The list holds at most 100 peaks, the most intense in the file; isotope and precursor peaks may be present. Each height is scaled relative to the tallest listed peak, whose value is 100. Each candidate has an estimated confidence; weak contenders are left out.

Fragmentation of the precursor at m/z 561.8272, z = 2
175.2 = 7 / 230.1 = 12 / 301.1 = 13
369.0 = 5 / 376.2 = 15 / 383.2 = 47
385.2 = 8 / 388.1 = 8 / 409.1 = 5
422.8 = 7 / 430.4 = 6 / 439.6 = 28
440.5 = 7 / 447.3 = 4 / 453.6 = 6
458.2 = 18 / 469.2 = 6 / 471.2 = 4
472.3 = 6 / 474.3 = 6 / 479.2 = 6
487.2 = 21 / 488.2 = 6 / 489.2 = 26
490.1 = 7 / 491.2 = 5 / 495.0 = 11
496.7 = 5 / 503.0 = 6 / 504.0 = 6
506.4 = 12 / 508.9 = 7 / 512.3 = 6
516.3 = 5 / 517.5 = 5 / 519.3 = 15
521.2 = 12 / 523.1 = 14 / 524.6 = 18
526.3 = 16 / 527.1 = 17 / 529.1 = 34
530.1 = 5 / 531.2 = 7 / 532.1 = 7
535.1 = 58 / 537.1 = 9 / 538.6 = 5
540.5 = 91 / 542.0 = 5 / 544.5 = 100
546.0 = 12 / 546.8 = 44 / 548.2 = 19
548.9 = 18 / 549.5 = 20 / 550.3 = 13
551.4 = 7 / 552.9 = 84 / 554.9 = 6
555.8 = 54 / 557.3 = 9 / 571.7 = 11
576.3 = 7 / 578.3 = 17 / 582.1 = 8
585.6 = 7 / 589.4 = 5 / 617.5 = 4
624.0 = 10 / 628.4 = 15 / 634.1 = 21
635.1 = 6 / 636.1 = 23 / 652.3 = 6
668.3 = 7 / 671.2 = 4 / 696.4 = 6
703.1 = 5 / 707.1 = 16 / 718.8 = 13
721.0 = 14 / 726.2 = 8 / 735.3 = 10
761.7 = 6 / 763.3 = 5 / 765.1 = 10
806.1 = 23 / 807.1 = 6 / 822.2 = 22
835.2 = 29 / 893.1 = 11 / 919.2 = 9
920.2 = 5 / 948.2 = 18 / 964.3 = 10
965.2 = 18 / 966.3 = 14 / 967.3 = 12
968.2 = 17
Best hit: [TMT6plex]-ASVFSNLR
Chance of being right: 99%
Modified residues: a TMT 6/10/11-plex tag on the N-terminus; Chemical formula: C47[13C]4H84N13[15N]O14; Calculated mass: 1121.6396 Da; Share of listed intensity explained: 22%; Protein match: Formin-2 (Fmn2, Q9JL04); Observed mass: 1121.640 Da; Order not fixed by the main ion series: none
Marked peaks: y4 = 489.2; y5 = 636.1; y6 = 735.3; y7 = 822.2; b1 = 301.1; b2 = 388.1; b3 = 487.2; b4 = 634.1; b5 = 721.0; b6 = 835.2; b7 = 948.2; y4-H2O = 471.2; b3-H2O = 469.2; b5-H2O = 703.1; p-H2O²⁺ = 552.9; b3 13C = 488.2; y4 13C = 490.1; b4 13C = 635.1

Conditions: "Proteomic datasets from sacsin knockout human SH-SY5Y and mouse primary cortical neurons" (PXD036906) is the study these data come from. The sample was prepared from Mus musculus. The proteins had been digested by trypsin. Fragmentation type: CID. Fragment m/z values are accurate only to about 0.5.